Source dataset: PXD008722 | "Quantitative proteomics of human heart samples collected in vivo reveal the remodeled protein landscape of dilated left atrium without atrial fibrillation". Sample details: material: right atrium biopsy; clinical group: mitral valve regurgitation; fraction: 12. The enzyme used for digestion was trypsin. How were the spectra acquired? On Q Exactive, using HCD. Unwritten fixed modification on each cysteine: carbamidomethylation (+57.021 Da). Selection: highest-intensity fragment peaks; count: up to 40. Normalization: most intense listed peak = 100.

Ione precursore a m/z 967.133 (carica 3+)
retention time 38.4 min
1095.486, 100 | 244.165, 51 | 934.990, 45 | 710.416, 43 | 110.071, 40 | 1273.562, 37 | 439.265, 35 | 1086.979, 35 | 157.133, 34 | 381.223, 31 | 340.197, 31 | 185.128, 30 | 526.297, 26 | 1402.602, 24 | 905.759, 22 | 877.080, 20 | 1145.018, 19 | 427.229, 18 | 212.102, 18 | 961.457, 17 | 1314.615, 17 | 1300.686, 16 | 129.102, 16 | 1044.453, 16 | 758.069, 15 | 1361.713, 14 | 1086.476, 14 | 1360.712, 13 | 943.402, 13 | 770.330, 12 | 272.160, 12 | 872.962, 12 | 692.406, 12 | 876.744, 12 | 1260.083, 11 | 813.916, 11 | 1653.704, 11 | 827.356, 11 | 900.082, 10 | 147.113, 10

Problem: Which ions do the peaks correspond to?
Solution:
y1 +K 147.113
y2 +P 244.165
y3 +H 381.223
y7 943.402
y8 +T 1044.453
y10 +TQ 1273.562
y11 +E 1402.602
y12++ +H 770.330
y13 +N 1653.704
y13++ 827.356
y17++ 1095.486
y18++ +V 1145.018
y21++ +PNK 1314.615
y21+++ 876.744
y22+++ +S 905.759
b2 +AI 185.128
b3 +S 272.160
b7 710.416
b12 1360.712
b14++ +HE 813.916
b21++ 1260.083
y1-H2O 129.102
y17-H2O++ 1086.476
y17-NH3++ 1086.979
b7-H2O 692.406
a2 157.133
prec-NH3+++ 961.457
int. PN 212.102
int. PNK 340.197
int. SPNK 427.229
int. PNKV 439.265
imm H 110.071
y21+++ M+1 877.080
b12 M+1 1361.713

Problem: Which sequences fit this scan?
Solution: AISPNKVPYYINHETQTTCWDHPK
Est. probability: 0.99
Lower-ranked matches: none found